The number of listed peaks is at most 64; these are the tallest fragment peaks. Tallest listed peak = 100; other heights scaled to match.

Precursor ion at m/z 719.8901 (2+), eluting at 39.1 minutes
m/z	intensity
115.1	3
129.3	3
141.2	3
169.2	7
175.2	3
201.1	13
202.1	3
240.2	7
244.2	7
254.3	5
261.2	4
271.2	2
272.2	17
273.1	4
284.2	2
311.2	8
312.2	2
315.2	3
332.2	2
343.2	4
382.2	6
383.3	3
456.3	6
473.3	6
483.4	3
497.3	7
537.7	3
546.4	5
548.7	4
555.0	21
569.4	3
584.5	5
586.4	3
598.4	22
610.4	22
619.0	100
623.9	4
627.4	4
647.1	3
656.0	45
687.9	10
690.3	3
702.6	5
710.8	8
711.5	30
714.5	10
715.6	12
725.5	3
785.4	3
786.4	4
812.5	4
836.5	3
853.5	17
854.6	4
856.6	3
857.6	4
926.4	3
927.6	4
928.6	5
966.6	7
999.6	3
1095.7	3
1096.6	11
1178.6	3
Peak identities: y2 = 244.2; y5 = 627.4; y7 = 853.5; y8 = 966.6; y10++ = 619.0; b4 = 473.3; b5 = 586.4; b7 = 812.5; b8 = 926.4; b10++ = 598.4; y3-H2O = 382.2; y5-NH3 = 610.4; y7-NH3 = 836.5; b4-NH3 = 456.3; b5-NH3 = 569.4; b10-NH3 = 1178.6; a2 = 175.2; precursor-H2O++ = 710.8; y7 M+1 = 854.6
Rank 1: SDNRLPENLRPK - 0.99
Mods: none; Molecular formula: C60H103N21O20; Calculated monoisotopic mass: 1437.7688 Da; Precursor mass error: -2.2 ppm; Bond coverage: 6 of 11; Precursor neutral mass: 1437.766 Da; Residues whose order the peaks leave open: S1-D2, N3-R4, P6-E7, L9-R10, P11-K12

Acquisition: Peptides were produced with trypsin as the protease. Instrument used: Orbitrap Fusion Lumos. The fragment scans are low resolution (about ±0.5 m/z).